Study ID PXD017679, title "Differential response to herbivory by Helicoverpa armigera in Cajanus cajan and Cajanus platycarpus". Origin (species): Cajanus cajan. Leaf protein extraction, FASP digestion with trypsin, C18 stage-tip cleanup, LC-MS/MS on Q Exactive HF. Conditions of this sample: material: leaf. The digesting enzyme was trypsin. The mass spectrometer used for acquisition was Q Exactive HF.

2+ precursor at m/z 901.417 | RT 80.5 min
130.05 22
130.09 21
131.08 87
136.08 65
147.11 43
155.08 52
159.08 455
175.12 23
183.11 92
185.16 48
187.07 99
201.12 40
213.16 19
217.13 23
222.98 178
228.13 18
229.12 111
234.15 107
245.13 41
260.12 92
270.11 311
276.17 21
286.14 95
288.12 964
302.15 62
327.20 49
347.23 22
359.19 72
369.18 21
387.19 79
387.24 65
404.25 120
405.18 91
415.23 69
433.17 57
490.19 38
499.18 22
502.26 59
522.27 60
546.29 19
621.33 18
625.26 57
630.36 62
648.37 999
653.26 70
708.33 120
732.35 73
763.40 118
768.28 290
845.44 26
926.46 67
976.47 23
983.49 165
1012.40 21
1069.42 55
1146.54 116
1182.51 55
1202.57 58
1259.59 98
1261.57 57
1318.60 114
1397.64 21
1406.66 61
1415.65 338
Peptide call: TGEVPGDYGYDPFGLSK
Estimated probability: 99%
Mods: none; Chemical formula: C82H116N18O28; Calculated mass: 1800.8206 Da; Intensity explained: 79%; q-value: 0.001; Precursor neutral mass: 1800.819 Da; Order not fixed by the main ion series: T1-G2, P12-F13
Annotated peaks: 147.11 y1; 234.15 y2; 347.23 y3; 404.25 y4; 648.37 y6; 763.40 y7; 926.46 y8; 983.49 y9; 1146.54 y10; 1261.57 y11; 1318.60 y12; 1415.65 y13; 708.33 y13²⁺; 159.08 b2; 288.12 b3; 387.19 b4; 130.09 y1-NH3; 630.36 y6-H2O; 1397.64 y13-H2O; 270.11 b3-H2O; 369.18 b4-H2O; 131.08 a2; 260.12 a3; 359.19 a4; 155.08 int PG; 183.11 int LS-H2O; 187.07 int GE; 201.12 int LS; 217.13 int PF-CO; 229.12 int EV; 245.13 int PF; 286.14 int GEV; 302.15 int PFG; 415.23 int PFGL; 433.17 int PGDY; 490.19 int PGDYG; 499.18 int DYGY; 502.26 int PFGLS; 653.26 int PGDYGY; 136.08 Y immonium